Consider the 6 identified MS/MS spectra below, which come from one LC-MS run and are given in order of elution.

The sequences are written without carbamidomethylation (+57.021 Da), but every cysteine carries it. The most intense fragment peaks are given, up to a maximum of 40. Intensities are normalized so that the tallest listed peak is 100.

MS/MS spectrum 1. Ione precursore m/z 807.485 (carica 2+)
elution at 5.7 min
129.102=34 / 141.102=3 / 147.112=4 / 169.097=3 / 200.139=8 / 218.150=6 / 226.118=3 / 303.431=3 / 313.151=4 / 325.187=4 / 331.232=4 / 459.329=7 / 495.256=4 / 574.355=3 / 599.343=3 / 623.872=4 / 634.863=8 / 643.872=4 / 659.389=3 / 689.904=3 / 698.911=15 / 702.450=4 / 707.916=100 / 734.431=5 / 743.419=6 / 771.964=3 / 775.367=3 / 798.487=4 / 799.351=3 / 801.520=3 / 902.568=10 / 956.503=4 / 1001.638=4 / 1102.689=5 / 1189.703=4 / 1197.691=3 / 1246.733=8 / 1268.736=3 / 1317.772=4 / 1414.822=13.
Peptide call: AKPAGSTVTVKDKLAK, probability 0.99
Modified residues: none; Molecular formula: C71H128N20O22
Peak annotations: {"147.112": "y1", "218.150": "y2", "331.232": "y3", "459.329": "y4", "574.355": "y5", "702.450": "y6", "801.520": "y7", "902.568": "y8", "1001.638": "y9", "1102.689": "y10", "1189.703": "y11", "1246.733": "y12", "623.872": "y12^2+", "1317.772": "y13", "659.389": "y13^2+", "1414.822": "y14", "707.916": "y14^2+", "771.964": "y15^2+", "200.139": "b2", "698.911": "b14^2+", "734.431": "b15^2+", "129.102": "y1-H2O", "495.256": "b6-NH3", "689.904": "b14-H2O^2+", "798.487": "precursor-H2O^2+", "141.102": "int PA-CO", "169.097": "int PA", "226.118": "int PAG", "313.151": "int PAGS"}

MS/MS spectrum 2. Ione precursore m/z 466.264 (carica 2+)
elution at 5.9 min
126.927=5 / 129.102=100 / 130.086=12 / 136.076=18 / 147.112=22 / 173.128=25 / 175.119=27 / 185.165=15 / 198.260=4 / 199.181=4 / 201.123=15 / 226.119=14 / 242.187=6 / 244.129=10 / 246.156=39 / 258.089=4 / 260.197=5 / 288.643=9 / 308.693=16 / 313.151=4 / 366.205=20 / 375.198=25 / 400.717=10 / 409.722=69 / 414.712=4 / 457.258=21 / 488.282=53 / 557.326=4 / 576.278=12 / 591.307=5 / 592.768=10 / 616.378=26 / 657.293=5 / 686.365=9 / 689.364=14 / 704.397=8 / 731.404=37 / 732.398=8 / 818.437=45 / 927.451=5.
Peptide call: LSDKIEAR, probability 0.99
Modified residues: none; Molecular formula: C39H70N12O14
Peak annotations: {"175.119": "y1", "246.156": "y2", "375.198": "y3", "488.282": "y4", "616.378": "y5", "308.693": "y5^2+", "731.404": "y6", "366.205": "y6^2+", "818.437": "y7", "409.722": "y7^2+", "201.123": "b2", "557.326": "b5", "686.365": "b6", "400.717": "y7-H2O^2+", "173.128": "a2", "457.258": "precursor-H2O^2+", "242.187": "int KI", "244.129": "int DK"}

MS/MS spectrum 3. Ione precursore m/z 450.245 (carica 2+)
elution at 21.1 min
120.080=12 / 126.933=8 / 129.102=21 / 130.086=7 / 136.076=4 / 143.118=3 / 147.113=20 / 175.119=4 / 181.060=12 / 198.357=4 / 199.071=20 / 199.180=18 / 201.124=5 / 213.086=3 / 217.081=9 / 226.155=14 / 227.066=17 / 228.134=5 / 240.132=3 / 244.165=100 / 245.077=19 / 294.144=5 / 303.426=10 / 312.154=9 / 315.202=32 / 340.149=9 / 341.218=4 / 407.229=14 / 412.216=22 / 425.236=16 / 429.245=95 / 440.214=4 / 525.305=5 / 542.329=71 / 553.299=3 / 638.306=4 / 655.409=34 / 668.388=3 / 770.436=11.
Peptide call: EDLINAPK, probability 0.99
Modified residues: none; Molecular formula: C39H66N10O14
Peak annotations: {"147.113": "y1", "244.165": "y2", "315.202": "y3", "429.245": "y4", "542.329": "y5", "655.409": "y6", "770.436": "y7", "245.077": "b2", "129.102": "y1-H2O", "130.086": "y1-NH3", "226.155": "y2-H2O", "412.216": "y4-NH3", "525.305": "y5-NH3", "227.066": "b2-H2O", "340.149": "b3-H2O", "217.081": "a2", "228.134": "int IN", "341.218": "int LIN"}

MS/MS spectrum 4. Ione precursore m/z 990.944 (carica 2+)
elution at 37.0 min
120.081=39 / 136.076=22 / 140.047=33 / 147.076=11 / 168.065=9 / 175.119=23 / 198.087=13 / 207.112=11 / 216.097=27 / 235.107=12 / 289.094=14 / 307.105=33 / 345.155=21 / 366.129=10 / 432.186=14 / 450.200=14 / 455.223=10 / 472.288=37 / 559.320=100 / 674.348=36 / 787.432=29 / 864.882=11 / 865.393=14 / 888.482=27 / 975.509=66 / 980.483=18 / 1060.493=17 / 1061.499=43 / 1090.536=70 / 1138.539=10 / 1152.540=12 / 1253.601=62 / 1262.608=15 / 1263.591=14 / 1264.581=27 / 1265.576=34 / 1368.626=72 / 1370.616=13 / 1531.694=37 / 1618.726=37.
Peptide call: FSQSYDYDSTLDSPTVR, probability 0.99
Modified residues: none; Molecular formula: C86H125N21O33
Peak annotations: {"175.119": "y1", "472.288": "y4", "559.320": "y5", "674.348": "y6", "787.432": "y7", "888.482": "y8", "975.509": "y9", "1090.536": "y10", "1253.601": "y11", "1368.626": "y12", "1531.694": "y13", "1618.726": "y14", "235.107": "b2", "450.200": "b4", "864.882": "y15-H2O^2+", "345.155": "b3-H2O", "432.186": "b4-H2O", "207.112": "a2", "198.087": "int SQ-H2O", "216.097": "int SQ", "366.129": "int SYD", "120.081": "imm(F)", "136.076": "imm(Y)"}

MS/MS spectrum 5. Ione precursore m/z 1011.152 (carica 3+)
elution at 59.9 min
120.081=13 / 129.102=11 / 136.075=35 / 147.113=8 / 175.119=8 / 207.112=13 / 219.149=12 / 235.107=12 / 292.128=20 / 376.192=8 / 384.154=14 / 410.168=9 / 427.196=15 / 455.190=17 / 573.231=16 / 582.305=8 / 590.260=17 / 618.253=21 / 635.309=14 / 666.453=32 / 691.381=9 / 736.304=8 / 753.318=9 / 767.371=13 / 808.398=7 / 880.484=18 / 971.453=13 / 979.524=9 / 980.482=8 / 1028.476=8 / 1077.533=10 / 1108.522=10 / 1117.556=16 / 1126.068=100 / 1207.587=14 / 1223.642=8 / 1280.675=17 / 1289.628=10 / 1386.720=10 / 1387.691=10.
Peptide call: AYGYYYPPQNKDYQGPDDETPPLLVK, probability 0.90
Modified residues: none; Molecular formula: C141H199N31O44
Peak annotations: {"147.113": "y1", "666.453": "y6", "1223.642": "y11", "1280.675": "y12", "1077.533": "y19^2+", "1126.068": "y20^2+", "1207.587": "y21^2+", "235.107": "b2", "292.128": "b3", "455.190": "b4", "618.253": "b5", "129.102": "y1-H2O", "1117.556": "y20-NH3^2+", "207.112": "a2", "427.196": "a4", "590.260": "a5", "384.154": "int YGY", "136.075": "imm(Y)"}

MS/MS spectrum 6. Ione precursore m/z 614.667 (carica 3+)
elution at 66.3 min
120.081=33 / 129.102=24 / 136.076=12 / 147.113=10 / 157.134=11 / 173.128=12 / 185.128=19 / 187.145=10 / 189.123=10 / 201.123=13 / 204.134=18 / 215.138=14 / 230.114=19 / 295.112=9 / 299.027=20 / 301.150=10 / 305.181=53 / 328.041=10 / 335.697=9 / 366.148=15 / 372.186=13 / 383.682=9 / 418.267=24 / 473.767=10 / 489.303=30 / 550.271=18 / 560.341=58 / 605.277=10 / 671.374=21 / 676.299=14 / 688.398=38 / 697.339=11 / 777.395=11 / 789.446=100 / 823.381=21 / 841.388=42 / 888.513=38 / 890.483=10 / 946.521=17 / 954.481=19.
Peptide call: LAM(+15.99)FAFSGIVTQAAITGK, probability 0.99
Modified residues: oxidation on M3; Molecular formula: C84H136N20O24S
Peak annotations: {"147.113": "y1", "204.134": "y2", "305.181": "y3", "418.267": "y4", "489.303": "y5", "560.341": "y6", "688.398": "y7", "789.446": "y8", "888.513": "y9", "185.128": "b2", "550.271": "b5", "697.339": "b6", "841.388": "b8", "954.481": "b9", "129.102": "y1-H2O", "201.123": "y4-NH3^2+", "671.374": "y7-NH3", "335.697": "y7-H2O^2+", "777.395": "b8-CH4SO", "823.381": "b8-H2O", "890.483": "b9-CH4SO", "157.134": "a2", "187.145": "int IT-CO", "215.138": "int IT", "230.114": "int TQ", "295.112": "int M(+15.99)F", "301.150": "int TQA", "366.148": "int AM(+15.99)F", "372.186": "int TQAA", "120.081": "imm(F)"}

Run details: Proteolysis: trypsin. MS2 fragmentation method: HCD.